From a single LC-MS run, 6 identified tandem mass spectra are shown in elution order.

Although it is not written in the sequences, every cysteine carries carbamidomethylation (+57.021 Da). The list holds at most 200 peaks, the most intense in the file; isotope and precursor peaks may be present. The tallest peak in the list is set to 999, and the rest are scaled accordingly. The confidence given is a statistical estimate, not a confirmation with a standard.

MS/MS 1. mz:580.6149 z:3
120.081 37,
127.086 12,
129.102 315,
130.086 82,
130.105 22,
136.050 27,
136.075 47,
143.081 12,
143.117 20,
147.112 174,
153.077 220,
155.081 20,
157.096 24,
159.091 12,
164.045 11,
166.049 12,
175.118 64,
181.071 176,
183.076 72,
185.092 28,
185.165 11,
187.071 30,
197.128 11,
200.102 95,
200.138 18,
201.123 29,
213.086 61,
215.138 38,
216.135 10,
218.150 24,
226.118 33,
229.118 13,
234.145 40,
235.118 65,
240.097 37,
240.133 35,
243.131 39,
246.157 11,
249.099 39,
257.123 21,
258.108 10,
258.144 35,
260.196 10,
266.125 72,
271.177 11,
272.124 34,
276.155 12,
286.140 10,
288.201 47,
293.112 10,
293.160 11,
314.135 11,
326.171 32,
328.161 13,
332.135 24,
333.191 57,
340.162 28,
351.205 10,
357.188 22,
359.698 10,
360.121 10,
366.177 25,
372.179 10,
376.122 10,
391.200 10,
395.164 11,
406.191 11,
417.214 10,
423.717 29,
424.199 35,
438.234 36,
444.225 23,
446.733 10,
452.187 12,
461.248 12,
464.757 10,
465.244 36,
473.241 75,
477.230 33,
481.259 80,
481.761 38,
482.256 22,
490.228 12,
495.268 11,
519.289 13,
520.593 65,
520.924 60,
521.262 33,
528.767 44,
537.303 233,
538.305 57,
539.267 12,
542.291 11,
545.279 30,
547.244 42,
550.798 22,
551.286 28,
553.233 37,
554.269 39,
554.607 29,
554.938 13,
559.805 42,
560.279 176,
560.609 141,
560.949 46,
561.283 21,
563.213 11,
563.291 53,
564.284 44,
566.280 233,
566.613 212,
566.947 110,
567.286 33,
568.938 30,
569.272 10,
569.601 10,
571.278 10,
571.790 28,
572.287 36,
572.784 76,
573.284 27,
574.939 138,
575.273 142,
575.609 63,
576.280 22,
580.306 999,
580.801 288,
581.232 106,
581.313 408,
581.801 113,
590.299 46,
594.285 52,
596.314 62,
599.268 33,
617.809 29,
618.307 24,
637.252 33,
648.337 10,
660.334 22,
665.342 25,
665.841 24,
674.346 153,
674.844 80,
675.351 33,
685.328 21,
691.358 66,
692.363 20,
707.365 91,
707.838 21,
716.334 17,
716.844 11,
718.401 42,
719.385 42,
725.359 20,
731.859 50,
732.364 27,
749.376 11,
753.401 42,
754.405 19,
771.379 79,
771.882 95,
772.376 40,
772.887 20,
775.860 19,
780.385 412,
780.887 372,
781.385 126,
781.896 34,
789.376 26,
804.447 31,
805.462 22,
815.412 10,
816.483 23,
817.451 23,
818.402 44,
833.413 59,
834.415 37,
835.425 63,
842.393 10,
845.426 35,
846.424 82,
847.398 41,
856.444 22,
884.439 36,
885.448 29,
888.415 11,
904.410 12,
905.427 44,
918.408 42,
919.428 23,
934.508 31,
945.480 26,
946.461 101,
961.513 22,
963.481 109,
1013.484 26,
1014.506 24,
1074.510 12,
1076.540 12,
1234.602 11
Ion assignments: 780.385 -> y13(2+); 780.887 -> y13(2+) M+1; 129.102 -> y1-H2O; 153.077 -> a1; 181.071 -> b1; 147.112 -> y1; 674.346 -> y11(2+); 575.273 -> precursor-NH3(3+) M+1; 574.939 -> precursor-NH3(3+); 781.385 -> y13(2+) M+2; 771.882 -> y13-H2O(2+) M+1; 130.086 -> y1-NH3; 481.259 -> y7(2+); 674.844 -> y11(2+) M+1; 771.379 -> y13-H2O(2+); 520.593 -> y13(3+); 575.609 -> precursor-NH3(3+) M+2; 520.924 -> y13(3+) M+1; 833.413 -> y6; 333.191 -> y2; 731.859 -> y12(2+); 772.376 -> y13-H2O(2+) M+2; 481.761 -> y7(2+) M+1; 834.415 -> y6 M+1; 572.287 -> y4-H2O; 521.262 -> y13(3+) M+2; 599.268 -> PDLGTD internal; 675.351 -> y11(2+) M+2; 326.171 -> PDL internal; 617.809 -> y10(2+); 732.364 -> y12(2+) M+1; 665.342 -> y11-H2O(2+); 618.307 -> y10(2+) M+1; 665.841 -> y11-H2O(2+) M+1; 444.225 -> y3-NH3; 130.105 -> y1-H2O M+1; 961.513 -> y7; 461.248 -> y3; 159.091 -> imm. W; 1076.540 -> y8; 1234.602 -> y10; 359.698 -> y5(2+); 286.140 -> DLG internal; 417.214 -> y6(2+)
Likeliest peptide: [Carbamyl]-HPDLGTDKDKEQWK
Confidence in the match: 0.99
Modifications: carbamylation on the N-terminus; Molecular formula: C75H114N22O26; Monoisotopic mass: 1738.8275 Da; Organism: Homo sapiens; Neutral mass: 1738.823 Da

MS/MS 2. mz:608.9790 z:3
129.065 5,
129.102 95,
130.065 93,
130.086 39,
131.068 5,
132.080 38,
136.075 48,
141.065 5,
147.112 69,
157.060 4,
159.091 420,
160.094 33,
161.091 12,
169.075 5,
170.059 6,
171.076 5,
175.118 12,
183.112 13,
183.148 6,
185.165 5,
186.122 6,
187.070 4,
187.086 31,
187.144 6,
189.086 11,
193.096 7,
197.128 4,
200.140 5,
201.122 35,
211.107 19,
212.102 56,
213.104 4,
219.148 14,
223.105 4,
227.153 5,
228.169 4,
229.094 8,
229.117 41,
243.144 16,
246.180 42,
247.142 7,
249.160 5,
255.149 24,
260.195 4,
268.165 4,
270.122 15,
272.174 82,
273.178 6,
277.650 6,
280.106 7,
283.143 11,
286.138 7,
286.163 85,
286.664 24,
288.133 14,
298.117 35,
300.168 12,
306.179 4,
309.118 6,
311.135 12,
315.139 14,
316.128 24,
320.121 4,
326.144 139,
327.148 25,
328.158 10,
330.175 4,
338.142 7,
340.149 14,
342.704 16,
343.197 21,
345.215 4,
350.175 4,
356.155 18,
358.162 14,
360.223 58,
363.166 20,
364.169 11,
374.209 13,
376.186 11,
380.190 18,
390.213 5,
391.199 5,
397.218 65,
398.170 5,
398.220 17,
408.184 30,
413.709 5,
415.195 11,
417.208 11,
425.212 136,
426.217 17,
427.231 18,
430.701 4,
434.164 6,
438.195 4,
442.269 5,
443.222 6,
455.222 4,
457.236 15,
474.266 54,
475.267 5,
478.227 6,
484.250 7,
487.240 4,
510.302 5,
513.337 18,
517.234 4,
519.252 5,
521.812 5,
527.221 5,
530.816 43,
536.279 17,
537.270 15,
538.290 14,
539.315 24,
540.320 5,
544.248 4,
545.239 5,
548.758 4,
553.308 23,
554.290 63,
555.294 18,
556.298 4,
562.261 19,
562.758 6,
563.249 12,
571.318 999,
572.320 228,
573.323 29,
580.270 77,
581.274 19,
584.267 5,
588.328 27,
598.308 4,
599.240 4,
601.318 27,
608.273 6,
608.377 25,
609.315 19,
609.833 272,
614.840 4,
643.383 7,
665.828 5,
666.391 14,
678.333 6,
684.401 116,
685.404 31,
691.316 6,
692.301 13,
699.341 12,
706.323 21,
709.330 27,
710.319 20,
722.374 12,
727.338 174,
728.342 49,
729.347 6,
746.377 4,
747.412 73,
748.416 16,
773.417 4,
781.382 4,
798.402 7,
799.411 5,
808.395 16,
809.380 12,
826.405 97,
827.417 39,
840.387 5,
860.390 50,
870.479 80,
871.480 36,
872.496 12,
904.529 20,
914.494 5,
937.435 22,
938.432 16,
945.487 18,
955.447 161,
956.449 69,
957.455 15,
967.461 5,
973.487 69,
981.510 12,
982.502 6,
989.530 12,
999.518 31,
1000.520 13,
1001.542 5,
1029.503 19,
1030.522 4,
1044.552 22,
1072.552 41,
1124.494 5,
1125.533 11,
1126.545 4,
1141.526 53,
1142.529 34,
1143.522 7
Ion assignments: 571.318 -> y5; 159.091 -> imm. W; 572.320 -> y5 M+1; 727.338 -> b6; 955.447 -> b8; 326.144 -> PNN internal; 425.212 -> PNNV internal; 684.401 -> y6; 826.405 -> b7; 129.102 -> y1-H2O; 286.163 -> y5(2+); 272.174 -> WI-CO internal; 870.479 -> y7; 580.270 -> b5; 147.112 -> y1; 956.449 -> b8 M+1; 554.290 -> y5-NH3; 360.223 -> y3; 212.102 -> PN internal; 474.266 -> y4; 1141.526 -> b9; 728.342 -> b6 M+1; 136.075 -> imm. Y; 246.180 -> y2; 229.117 -> VE internal; 130.086 -> y1-NH3; 871.480 -> y7 M+1; 201.122 -> VE-CO internal; 298.117 -> EW-H2O internal; 1142.529 -> b9 M+1; 160.094 -> imm. W M+1; 685.404 -> y6 M+1; 999.518 -> y8; 573.323 -> y5 M+2; 709.330 -> b6-H2O; 327.148 -> PNN internal M+1; 316.128 -> EW internal; 286.664 -> y5(2+) M+1; 937.435 -> b8-H2O; 343.197 -> y3-NH3; 562.261 -> b5-H2O; 581.274 -> b5 M+1; 211.107 -> VE-H2O internal; 555.294 -> y5-NH3 M+1; 427.231 -> y7-NH3(2+); 426.217 -> PNNV internal M+1; 938.432 -> b8-H2O M+1; 808.395 -> b7-H2O; 243.144 -> b2; 342.704 -> y6(2+); 457.236 -> y4-NH3; 957.455 -> b8 M+2; 219.148 -> FV-CO internal; 288.133 -> EW-CO internal; 1000.520 -> y8 M+1; 809.380 -> b7-NH3; 300.168 -> WI internal; 981.510 -> y8-H2O; 311.135 -> YF internal; 699.341 -> a6; 563.249 -> b5-NH3; 376.186 -> FVE internal; 417.208 -> b4; 415.195 -> VEW internal; 283.143 -> YF-CO internal; 328.158 -> NNV internal; 229.094 -> NN internal; 1143.522 -> b9 M+2; 247.142 -> FV internal; 273.178 -> WI-CO internal M+1; 478.227 -> b8(2+); 729.347 -> b6 M+2; 277.650 -> y5-NH3(2+); 1124.494 -> b9-NH3; 398.170 -> SYF internal; 475.267 -> y4 M+1; 413.709 -> b7(2+); 330.175 -> b3; 228.169 -> y2-H2O; 213.104 -> PN internal M+1; 556.298 -> y5-NH3 M+2
Likeliest peptide: KNSSYFVEWIPNNVK
Confidence in the match: 0.99
Modifications: none; Molecular formula: C85H125N21O24; Monoisotopic mass: 1823.9206 Da; Neutral mass: 1823.915 Da

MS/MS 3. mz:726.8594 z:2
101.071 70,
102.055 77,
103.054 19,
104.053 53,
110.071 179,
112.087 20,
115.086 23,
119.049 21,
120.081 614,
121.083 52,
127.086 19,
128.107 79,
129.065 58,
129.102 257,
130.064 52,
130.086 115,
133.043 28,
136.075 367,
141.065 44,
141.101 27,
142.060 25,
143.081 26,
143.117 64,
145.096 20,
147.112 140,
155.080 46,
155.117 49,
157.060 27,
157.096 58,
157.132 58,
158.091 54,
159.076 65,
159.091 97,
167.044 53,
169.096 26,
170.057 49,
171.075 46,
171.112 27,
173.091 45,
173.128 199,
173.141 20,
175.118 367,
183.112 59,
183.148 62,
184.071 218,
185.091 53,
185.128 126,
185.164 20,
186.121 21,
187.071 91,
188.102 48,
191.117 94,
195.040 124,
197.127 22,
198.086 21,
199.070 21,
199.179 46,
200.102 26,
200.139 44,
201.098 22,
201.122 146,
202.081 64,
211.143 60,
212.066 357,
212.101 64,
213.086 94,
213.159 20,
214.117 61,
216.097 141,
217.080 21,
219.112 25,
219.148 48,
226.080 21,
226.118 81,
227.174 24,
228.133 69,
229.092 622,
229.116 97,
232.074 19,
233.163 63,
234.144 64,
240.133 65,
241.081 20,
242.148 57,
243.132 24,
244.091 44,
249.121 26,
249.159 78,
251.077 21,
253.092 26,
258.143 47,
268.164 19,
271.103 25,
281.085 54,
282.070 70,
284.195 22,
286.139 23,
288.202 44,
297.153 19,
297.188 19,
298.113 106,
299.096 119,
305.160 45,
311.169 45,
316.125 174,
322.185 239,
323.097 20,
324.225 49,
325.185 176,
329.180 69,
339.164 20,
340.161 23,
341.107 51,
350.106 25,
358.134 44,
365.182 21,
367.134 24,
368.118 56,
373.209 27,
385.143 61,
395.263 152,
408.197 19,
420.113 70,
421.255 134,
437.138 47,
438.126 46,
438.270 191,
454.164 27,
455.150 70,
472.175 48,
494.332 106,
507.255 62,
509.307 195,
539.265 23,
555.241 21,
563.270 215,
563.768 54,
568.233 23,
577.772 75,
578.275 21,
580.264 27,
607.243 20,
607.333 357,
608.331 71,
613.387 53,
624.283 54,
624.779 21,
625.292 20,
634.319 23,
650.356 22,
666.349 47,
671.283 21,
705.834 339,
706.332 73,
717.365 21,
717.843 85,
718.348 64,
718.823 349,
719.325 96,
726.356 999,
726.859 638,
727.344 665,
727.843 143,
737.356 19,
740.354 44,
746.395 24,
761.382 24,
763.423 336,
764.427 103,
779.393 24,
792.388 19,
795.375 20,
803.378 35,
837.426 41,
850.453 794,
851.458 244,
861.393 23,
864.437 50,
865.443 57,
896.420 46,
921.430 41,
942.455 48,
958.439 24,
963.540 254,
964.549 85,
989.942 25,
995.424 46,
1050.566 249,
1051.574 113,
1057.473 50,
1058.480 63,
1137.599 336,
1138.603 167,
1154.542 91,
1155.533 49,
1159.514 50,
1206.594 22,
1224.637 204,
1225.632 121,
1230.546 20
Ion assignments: 850.453 -> y7; 726.859 -> precursor(2+); 229.092 -> b2; 120.081 -> imm. F; 175.118 -> y1; 212.066 -> b2-NH3; 607.333 -> y4; 763.423 -> y6; 1137.599 -> y10; 129.102 -> GV-CO internal; 963.540 -> y8; 1050.566 -> y9; 851.458 -> y7 M+1; 322.185 -> y2; 184.071 -> NS-H2O internal; 1224.637 -> y11; 173.128 -> SI-CO internal; 316.125 -> b3; 1138.603 -> y10 M+1; 201.122 -> SI internal; 421.255 -> y3; 1225.632 -> y11 M+1; 299.096 -> b3-NH3; 1051.574 -> y9 M+1; 298.113 -> b3-H2O; 764.427 -> y6 M+1; 159.091 -> imm. W; 964.549 -> y8 M+1; 240.133 -> ISG-H2O internal; 202.081 -> NS internal; 385.143 -> b4-H2O; 183.112 -> SI-H2O internal; 157.096 -> GV internal; 158.091 -> y1-NH3; 121.083 -> imm. F M+1; 472.175 -> b5-H2O; 258.143 -> ISG internal; 305.160 -> y2-NH3; 746.395 -> y6-NH3; 201.098 -> a2; 112.087 -> imm. R-NH3
Likeliest peptide: NNSSSISGVWVFR
Confidence in the match: 0.99
Modifications: none; Molecular formula: C64H97N19O20; Monoisotopic mass: 1451.7157 Da; Organism: Homo sapiens; Neutral mass: 1451.704 Da

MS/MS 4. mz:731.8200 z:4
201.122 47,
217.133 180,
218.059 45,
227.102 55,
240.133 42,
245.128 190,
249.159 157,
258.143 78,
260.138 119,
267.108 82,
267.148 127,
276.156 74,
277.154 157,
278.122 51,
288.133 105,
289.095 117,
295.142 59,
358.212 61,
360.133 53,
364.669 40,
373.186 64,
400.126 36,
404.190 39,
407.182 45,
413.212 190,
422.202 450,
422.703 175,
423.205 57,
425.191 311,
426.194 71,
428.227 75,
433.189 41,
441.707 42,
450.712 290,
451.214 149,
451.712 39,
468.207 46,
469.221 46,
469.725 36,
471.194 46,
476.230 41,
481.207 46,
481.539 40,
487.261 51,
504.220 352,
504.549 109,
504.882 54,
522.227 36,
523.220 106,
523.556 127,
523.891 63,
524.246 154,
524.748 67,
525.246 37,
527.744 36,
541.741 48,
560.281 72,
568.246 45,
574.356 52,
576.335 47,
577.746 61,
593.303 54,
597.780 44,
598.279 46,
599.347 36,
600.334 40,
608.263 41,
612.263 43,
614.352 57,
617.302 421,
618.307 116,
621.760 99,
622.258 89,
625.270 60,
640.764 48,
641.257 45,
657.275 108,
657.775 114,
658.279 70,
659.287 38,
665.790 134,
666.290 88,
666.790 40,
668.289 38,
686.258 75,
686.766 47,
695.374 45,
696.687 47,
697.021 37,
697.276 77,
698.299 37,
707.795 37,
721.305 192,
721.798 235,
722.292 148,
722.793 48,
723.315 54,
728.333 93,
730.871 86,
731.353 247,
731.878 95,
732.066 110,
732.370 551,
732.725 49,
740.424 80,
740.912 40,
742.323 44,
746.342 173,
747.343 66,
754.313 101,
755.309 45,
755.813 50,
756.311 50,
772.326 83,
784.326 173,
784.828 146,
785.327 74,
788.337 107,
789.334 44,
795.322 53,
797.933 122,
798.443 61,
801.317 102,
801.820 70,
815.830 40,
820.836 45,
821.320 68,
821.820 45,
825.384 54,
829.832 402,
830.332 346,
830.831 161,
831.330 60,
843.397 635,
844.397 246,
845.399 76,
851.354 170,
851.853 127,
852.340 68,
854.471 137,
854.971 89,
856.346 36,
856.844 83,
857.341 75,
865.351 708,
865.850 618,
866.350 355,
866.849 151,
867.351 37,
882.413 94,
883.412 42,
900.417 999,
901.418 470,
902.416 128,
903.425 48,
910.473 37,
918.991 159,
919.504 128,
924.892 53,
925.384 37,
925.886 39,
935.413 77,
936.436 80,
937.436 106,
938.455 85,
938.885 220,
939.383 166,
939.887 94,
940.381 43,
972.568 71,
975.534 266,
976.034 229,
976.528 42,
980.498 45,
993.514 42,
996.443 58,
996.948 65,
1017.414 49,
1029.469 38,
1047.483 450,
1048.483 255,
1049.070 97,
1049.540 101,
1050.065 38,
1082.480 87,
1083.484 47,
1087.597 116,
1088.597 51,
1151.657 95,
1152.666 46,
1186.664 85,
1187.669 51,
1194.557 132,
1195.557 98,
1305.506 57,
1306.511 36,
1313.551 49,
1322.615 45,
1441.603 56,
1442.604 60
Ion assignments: 900.417 -> y8; 865.351 -> b14(2+); 843.397 -> y7; 865.850 -> b14(2+) M+1; 901.418 -> y8 M+1; 422.202 -> y7(2+); 1047.483 -> y9; 617.302 -> y5; 829.832 -> b13(2+); 866.350 -> b14(2+) M+2; 830.332 -> b13(2+) M+1; 425.191 -> b3; 450.712 -> y8(2+); 1048.483 -> y9 M+1; 844.397 -> y7 M+1; 938.885 -> b15(2+); 721.305 -> b11(2+); 413.212 -> y3; 422.703 -> y7(2+) M+1; 746.342 -> y6; 939.383 -> b15(2+) M+1; 830.831 -> b13(2+) M+2; 524.246 -> y9(2+); 866.849 -> b14(2+) M+3; 451.214 -> y8(2+) M+1; 1194.557 -> y10; 902.416 -> y8 M+2; 267.148 -> FF-CO internal; 260.138 -> a2; 289.095 -> QC internal; 618.307 -> y5 M+1; 657.775 -> b10(2+) M+1; 657.275 -> b10(2+); 788.337 -> b6; 288.133 -> b2; 801.317 -> b12(2+); 621.760 -> b9(2+); 1195.557 -> y10 M+1; 882.413 -> y8-H2O; 939.887 -> b15(2+) M+2; 728.333 -> y6-H2O; 622.258 -> b9(2+) M+1; 1082.480 -> b8; 856.844 -> b14-NH3(2+); 267.108 -> EH internal; 258.143 -> y2-H2O; 935.413 -> b7; 845.399 -> y7 M+2; 857.341 -> b14-NH3(2+) M+1; 276.156 -> y2; 560.281 -> y4; 426.194 -> b3 M+1; 658.279 -> b10(2+) M+2; 801.820 -> b12(2+) M+1; 821.320 -> b13-NH3(2+); 524.748 -> y9(2+) M+1; 747.343 -> y6 M+1; 831.330 -> b13(2+) M+3; 1442.604 -> b11 M+1; 295.142 -> FF internal; 423.205 -> y7(2+) M+2; 1441.603 -> b11; 227.102 -> PE internal; 825.384 -> y7-H2O; 360.133 -> CAQ internal; 1313.551 -> b10; 903.425 -> y8 M+3; 541.741 -> b8(2+); 1083.484 -> b8 M+1; 468.207 -> b7(2+); 598.279 -> y10(2+) M+1; 481.207 -> b11(3+); 471.194 -> EGFH internal; 218.059 -> CG internal; 1322.615 -> y12; 821.820 -> b13-NH3(2+) M+1; 568.246 -> PEGFH internal; 407.182 -> b3-H2O; 597.780 -> y10(2+); 789.334 -> b6 M+1; 940.381 -> b15(2+) M+3; 883.412 -> y8-H2O M+1; 441.707 -> y8-H2O(2+); 364.669 -> y6-H2O(2+); 481.539 -> b11(3+) M+1; 451.712 -> y8(2+) M+2; 1029.469 -> y9-H2O; 525.246 -> y9(2+) M+2; 856.346 -> b14-H2O(2+)
Likeliest peptide: TWHPEHFFCAQCGAFFGPEGFHEK selected as M+1
Confidence in the match: 0.90
Modifications: only the fixed ones; Molecular formula: C136H175N35O35S2; Monoisotopic mass: 2922.2431 Da; Organism: Homo sapiens; Neutral mass: 2923.251 Da (M+1 peak)

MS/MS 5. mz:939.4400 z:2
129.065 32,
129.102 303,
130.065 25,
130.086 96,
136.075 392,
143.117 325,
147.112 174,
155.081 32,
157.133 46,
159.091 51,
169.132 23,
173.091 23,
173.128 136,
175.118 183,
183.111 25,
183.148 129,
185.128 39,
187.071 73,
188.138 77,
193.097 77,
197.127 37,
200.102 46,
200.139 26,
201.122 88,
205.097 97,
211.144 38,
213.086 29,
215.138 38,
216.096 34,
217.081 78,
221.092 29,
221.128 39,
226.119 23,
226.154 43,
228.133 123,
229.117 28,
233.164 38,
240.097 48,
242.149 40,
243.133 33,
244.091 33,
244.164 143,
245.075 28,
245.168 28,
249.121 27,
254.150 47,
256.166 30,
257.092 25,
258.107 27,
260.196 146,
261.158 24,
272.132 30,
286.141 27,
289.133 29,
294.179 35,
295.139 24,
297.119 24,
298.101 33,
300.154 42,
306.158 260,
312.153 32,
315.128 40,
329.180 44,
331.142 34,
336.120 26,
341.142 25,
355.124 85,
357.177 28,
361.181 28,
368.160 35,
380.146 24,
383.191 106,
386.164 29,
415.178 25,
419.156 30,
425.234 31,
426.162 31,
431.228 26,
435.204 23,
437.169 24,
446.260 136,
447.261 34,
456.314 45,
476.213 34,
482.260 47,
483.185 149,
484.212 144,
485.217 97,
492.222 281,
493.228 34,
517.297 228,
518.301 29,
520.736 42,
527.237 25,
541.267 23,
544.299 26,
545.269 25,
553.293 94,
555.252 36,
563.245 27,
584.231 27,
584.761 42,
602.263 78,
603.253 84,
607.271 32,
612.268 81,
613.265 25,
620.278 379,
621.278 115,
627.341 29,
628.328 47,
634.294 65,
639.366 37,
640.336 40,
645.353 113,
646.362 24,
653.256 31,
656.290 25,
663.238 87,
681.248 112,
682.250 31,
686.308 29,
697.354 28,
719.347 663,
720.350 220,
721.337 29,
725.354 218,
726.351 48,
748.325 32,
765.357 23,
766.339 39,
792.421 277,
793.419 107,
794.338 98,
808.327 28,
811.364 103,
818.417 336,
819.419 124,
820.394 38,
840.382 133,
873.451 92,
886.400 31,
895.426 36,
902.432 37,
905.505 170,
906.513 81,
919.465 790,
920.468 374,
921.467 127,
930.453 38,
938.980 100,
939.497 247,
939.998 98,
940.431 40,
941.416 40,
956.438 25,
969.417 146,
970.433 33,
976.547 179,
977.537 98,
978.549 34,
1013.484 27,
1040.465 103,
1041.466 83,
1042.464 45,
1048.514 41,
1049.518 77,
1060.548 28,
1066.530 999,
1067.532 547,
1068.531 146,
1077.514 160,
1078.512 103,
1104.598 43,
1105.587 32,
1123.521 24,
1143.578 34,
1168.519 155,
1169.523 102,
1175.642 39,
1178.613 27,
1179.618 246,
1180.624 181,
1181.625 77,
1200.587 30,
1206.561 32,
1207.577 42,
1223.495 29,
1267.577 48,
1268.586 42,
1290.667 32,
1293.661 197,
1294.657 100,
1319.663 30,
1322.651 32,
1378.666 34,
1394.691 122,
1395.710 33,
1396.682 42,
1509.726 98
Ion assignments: 1066.530 -> y9; 919.465 -> y8; 719.347 -> y6; 1067.532 -> y9 M+1; 136.075 -> imm. Y; 620.278 -> y5; 920.468 -> y8 M+1; 818.417 -> y7; 492.222 -> y4; 306.158 -> y2; 1179.618 -> y10; 720.350 -> y6 M+1; 1293.661 -> y11; 175.118 -> y1; 1180.624 -> y10 M+1; 483.185 -> b4; 1068.531 -> y9 M+2; 173.128 -> TV-CO internal; 921.467 -> y8 M+2; 819.419 -> y7 M+1; 228.133 -> NL internal; 1394.691 -> y12; 621.278 -> y5 M+1; 681.248 -> b6-NH3; 811.364 -> b7; 1294.657 -> y11 M+1; 1509.726 -> y13; 794.338 -> b7-NH3; 205.097 -> b2; 201.122 -> TV internal; 603.253 -> y5-NH3; 217.081 -> DT internal; 602.263 -> y5-H2O; 193.097 -> GY-CO internal; 1181.625 -> y10 M+2; 1049.518 -> y9-NH3; 187.071 -> GE internal; 329.180 -> TNL internal; 1048.514 -> y9-H2O; 315.128 -> QGE internal; 221.128 -> FT-CO internal; 233.164 -> LF-CO internal; 902.432 -> y8-NH3; 368.160 -> b3; 216.096 -> TN internal; 493.228 -> y4 M+1; 447.261 -> FTVV internal; 682.250 -> b6-NH3 M+1; 221.092 -> GY internal; 289.133 -> y2-NH3; 249.121 -> FT internal; 584.231 -> b5; 200.139 -> NL-CO internal; 336.120 -> GYD internal; 183.111 -> TV-H2O internal; 380.146 -> YDT internal; 261.158 -> LF internal; 297.119 -> QGE-H2O internal; 435.204 -> y3
Likeliest peptide: FGYDTNLFTVVQGEMR selected as M+1
Confidence in the match: 0.90
Modifications: none; Molecular formula: C84H125N21O26S; Monoisotopic mass: 1875.8825 Da; Organism: Homo sapiens; Neutral mass: 1876.865 Da (M+1 peak)

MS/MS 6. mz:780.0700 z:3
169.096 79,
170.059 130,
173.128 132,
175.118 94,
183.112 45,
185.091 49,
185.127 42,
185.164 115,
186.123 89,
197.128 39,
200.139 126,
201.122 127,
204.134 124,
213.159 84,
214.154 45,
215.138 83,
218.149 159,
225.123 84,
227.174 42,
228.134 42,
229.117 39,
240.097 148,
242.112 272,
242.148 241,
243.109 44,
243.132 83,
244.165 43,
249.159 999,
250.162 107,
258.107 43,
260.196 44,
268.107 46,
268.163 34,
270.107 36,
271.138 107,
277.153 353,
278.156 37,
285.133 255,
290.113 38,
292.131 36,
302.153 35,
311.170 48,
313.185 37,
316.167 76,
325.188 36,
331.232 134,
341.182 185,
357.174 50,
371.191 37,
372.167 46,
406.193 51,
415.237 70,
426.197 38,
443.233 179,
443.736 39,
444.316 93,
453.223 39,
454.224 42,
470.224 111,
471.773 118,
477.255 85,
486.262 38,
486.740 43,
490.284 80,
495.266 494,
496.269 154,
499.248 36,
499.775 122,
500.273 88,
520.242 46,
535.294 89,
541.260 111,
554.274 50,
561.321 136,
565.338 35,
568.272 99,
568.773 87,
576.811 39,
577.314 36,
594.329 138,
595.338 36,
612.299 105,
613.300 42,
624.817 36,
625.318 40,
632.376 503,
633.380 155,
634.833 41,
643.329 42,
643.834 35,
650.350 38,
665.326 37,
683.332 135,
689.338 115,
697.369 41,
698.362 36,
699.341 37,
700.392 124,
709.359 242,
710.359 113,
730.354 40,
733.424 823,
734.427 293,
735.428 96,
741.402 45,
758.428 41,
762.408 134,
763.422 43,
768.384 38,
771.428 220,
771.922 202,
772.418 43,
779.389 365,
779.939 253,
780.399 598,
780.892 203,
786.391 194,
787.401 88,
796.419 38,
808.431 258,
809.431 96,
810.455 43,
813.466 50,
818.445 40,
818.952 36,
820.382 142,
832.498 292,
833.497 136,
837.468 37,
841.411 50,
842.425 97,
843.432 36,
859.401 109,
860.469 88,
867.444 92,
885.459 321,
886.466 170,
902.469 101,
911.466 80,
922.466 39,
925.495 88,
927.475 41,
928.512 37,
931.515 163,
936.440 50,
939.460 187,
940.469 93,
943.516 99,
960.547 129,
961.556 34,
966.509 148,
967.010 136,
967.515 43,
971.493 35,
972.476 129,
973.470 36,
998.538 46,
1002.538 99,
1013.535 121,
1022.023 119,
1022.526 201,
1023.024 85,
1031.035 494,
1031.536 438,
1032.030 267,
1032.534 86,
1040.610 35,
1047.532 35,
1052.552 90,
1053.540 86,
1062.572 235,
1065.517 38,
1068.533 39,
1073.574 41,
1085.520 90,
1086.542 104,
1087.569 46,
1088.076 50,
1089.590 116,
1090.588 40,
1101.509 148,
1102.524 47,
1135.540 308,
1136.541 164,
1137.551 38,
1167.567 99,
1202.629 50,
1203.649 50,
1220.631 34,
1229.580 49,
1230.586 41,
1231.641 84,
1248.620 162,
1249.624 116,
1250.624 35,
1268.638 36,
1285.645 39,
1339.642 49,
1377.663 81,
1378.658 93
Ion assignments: 249.159 -> a2; 733.424 -> y7; 632.376 -> y6; 1031.035 -> y18(2+); 1031.536 -> y18(2+) M+1; 277.153 -> b2; 1135.540 -> b9; 734.427 -> y7 M+1; 832.498 -> y8; 1032.030 -> y18(2+) M+2; 1022.526 -> y18-NH3(2+); 1136.541 -> b9 M+1; 1248.620 -> b10; 218.149 -> y2; 633.380 -> y6 M+1; 966.509 -> y17(2+); 820.382 -> b6; 967.010 -> y17(2+) M+1; 833.497 -> y8 M+1; 331.232 -> y3; 960.547 -> y9; 201.122 -> y2-NH3; 200.139 -> y2-H2O; 1022.023 -> y18-H2O(2+); 471.773 -> y9-H2O(2+); 1089.590 -> y10; 1249.624 -> b10 M+1; 689.338 -> b11(2+); 250.162 -> a2 M+1; 568.272 -> b9(2+); 943.516 -> y9-NH3; 735.428 -> y7 M+2; 444.316 -> y4; 1378.658 -> b11 M+1; 568.773 -> b9(2+) M+1; 1032.534 -> y18(2+) M+3; 1023.024 -> y18-NH3(2+) M+1; 1377.663 -> b11; 316.167 -> PFA internal; 415.237 -> GMLL internal; 406.193 -> b3; 1088.076 -> y19(2+) M+1; 357.174 -> EQV internal; 1087.569 -> y19(2+); 967.515 -> y17(2+) M+2; 1090.588 -> y10 M+1; 625.318 -> b10(2+) M+1; 290.113 -> TGM internal; 1137.551 -> b9 M+2; 371.191 -> IEQ internal; 837.468 -> y15(2+); 278.156 -> b2 M+1; 624.817 -> b10(2+); 1250.624 -> b10 M+2; 302.153 -> GML internal; 961.556 -> y9 M+1; 1220.631 -> a10
Likeliest peptide: YLEEERPFAIEQVTGMLLAK selected as M+1
Confidence in the match: 0.90
Modifications: none; Molecular formula: C106H169N25O32S; Monoisotopic mass: 2336.2086 Da; Organism: Homo sapiens; Neutral mass: 2337.188 Da (M+1 peak)

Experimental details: Sample: Homo sapiens. Fragmentation by HCD.